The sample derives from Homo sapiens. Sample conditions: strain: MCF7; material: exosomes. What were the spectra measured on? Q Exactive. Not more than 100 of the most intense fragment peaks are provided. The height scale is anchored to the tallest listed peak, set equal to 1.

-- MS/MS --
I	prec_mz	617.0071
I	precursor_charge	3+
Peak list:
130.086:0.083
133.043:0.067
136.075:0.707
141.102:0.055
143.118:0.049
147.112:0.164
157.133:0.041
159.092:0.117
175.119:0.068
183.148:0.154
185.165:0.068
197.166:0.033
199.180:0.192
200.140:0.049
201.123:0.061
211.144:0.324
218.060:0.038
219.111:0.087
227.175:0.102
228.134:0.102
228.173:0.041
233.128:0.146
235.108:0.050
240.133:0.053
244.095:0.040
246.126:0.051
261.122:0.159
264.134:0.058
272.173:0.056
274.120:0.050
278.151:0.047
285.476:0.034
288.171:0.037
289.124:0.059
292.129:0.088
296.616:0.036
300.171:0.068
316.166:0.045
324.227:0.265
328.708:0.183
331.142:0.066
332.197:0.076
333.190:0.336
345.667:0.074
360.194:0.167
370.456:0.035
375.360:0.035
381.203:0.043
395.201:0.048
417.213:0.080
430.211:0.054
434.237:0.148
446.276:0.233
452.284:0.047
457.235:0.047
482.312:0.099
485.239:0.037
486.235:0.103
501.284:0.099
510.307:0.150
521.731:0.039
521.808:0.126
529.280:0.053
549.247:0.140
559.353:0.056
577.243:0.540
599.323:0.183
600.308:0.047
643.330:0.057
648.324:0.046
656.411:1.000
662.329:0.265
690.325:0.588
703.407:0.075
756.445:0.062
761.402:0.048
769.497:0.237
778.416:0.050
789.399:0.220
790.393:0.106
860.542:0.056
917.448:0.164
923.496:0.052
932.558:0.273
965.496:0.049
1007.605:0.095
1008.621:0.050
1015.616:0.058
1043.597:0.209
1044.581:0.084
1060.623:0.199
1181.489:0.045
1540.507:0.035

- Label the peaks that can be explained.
  130.086,y1-NH3
133.043,immonium C(cam)
136.075,immonium Y
147.112,y1
159.092,immonium W
183.148,internal-LP-CO
199.180,internal-LL-CO
200.140,internal-VQ-CO
211.144,internal-LP
218.060,internal-GC[Carbamidomethyl]
227.175,internal-LL
228.134,internal-VQ
233.128,a2
246.126,internal-C[Carbamidomethyl]L-CO
261.122,b2
264.134,internal-QY-CO
272.173,internal-LW-CO
274.120,internal-C[Carbamidomethyl]L
292.129,internal-QY
300.171,internal-LW
316.166,y2-NH3
324.227,internal-LPL
328.708,y5++
331.142,internal-GC[Carbamidomethyl]L
332.197,a3
333.190,y2
360.194,b3
417.213,b4
430.211,internal-VGC[Carbamidomethyl]L
446.276,y3
510.307,internal-PLLW
549.247,a5
559.353,y4
577.243,b5
656.411,y5
662.329,a6
690.325,b6
761.402,a7
769.497,y6
789.399,b7
790.393,b7 isotope
917.448,b8
932.558,y7
1043.597,y8-NH3
1060.623,y8

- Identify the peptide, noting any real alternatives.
  PYVGC[Carbamidomethyl]LVQYLPLLWK (99%)

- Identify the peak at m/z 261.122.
  m/z: 261.122 | Ion: b2 | Description: the first 2 residues (PY), charge 1+

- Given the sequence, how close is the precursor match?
  We calculate m/z 617.0075, so the error is -0.7 ppm.

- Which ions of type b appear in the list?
  b2, b3, b4, b5, b6, b7 and b8.